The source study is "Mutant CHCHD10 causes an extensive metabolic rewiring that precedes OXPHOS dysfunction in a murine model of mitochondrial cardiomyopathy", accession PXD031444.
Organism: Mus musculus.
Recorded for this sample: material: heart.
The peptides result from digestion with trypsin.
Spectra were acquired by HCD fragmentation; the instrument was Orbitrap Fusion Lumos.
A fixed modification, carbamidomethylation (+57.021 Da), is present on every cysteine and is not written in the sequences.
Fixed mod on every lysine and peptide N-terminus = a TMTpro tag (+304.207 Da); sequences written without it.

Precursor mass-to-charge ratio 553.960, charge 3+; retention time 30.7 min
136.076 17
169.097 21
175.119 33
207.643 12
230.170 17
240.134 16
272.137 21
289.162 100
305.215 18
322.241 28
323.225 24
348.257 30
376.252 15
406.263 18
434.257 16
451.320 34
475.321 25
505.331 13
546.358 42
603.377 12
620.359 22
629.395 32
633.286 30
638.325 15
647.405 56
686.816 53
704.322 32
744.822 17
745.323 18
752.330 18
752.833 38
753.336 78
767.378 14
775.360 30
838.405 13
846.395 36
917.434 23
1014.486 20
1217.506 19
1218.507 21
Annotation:
y(1) +R: 175.119
y(5): 638.325
y(7) +AE: 838.405
b(1) +T: 406.263
b(2) +V: 505.331
b(3) +D: 620.359
intact tag: 305.215
Sequence: TVDTTAEQTSFR (0.90)
Chemical formula: C64[13C]7H115N17[15N]2O26 | Matched intensity: 12% | Backbone bonds with an ion: 6 of 11 | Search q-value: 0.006 | Observed mass: 1658.858 Da | Order taken from the database: A6-E7, Q8-F11